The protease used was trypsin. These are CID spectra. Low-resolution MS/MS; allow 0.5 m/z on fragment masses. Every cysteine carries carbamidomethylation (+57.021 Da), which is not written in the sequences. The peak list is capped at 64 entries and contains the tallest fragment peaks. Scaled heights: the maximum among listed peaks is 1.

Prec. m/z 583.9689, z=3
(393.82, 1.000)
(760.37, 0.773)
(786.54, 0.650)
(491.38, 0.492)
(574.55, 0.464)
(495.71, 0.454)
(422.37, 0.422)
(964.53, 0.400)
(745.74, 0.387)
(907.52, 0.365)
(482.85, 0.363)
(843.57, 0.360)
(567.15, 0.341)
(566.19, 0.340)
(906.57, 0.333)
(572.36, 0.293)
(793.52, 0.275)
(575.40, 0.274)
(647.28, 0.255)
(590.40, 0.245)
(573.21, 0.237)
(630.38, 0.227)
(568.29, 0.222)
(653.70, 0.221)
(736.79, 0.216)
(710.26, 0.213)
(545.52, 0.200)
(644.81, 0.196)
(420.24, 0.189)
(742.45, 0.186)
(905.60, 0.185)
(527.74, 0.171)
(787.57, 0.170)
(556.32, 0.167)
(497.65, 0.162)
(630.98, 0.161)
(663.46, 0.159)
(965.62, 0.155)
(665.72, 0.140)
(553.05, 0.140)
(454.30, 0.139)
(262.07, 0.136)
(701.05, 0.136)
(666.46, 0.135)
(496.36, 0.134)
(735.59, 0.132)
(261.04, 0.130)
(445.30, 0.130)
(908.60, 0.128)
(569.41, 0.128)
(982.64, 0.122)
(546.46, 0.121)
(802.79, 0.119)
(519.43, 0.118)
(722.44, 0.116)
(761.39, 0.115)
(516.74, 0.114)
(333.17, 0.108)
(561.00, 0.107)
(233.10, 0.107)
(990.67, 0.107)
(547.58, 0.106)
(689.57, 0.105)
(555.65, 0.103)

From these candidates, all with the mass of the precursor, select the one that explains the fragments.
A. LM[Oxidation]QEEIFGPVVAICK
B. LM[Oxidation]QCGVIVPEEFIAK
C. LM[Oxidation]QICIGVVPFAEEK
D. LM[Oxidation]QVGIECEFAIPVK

The answer is A. Count the b and y ions that match: 16 for A, 4 for B, 2 for C and 6 for D.

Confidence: 99%
Assigned peaks:
393.82,y7^2+
420.24,y3
422.37,y8^2+
445.30,b7-H2O^2+
454.30,b7^2+
482.85,b8^2+
491.38,y4
495.71,y9^2+
590.40,y5
630.38,b11^2+ or b5-NH3
647.28,b5
689.57,y6
722.44,b13^2+
742.45,b6-H2O
745.74,y13^2+
760.37,b6
761.39,b6 isotope
786.54,y7
787.57,y7 isotope
843.57,y8
907.52,b7
908.60,b7 isotope
964.53,b8
965.62,b8 isotope
990.67,y9